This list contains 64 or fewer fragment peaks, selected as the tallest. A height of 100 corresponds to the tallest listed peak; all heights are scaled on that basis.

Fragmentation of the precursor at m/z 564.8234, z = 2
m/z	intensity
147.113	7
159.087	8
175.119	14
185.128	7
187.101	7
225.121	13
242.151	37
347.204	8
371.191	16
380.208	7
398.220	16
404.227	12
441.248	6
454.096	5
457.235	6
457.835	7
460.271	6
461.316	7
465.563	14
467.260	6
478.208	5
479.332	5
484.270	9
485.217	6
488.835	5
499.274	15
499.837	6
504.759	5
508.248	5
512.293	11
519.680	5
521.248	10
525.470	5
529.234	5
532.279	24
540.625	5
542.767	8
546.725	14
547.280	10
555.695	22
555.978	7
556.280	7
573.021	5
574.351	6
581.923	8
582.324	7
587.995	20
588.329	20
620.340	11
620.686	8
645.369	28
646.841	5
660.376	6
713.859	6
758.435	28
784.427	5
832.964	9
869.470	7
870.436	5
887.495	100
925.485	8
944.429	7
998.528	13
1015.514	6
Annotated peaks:
ion	m/z
y1	175.119
b2-NH3	225.121
b2	242.151
b3	371.191
y3	404.227
b4	484.270
y8-H2O(2+)	499.274
y4	532.279
y5	645.369
y7-H2O	869.470
y7	887.495
y8-NH3	998.528
Best candidate: LQELLQTQR (0.98)
Molecular formula: C48H85N15O16
Monoisotopic mass: 1127.6299 Da
Explained intensity: 40%
Bonds covered: 6 of 8
Protein match: Eukaryotic translation initiation factor 2A (TGME49_204160, S8GDZ2)
Position in protein: 358-366
Taxon: Toxoplasma gondii
Measured neutral mass: 1127.632 Da
Residues the ladder does not order: L1-Q2, T7-Q8

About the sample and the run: The sample was obtained from Toxoplasma gondii ME49. Experimental condition: extract: streptavidin enrichment of biotinylated proteins, in-gel tryptic digest. The peptides result from digestion with trypsin.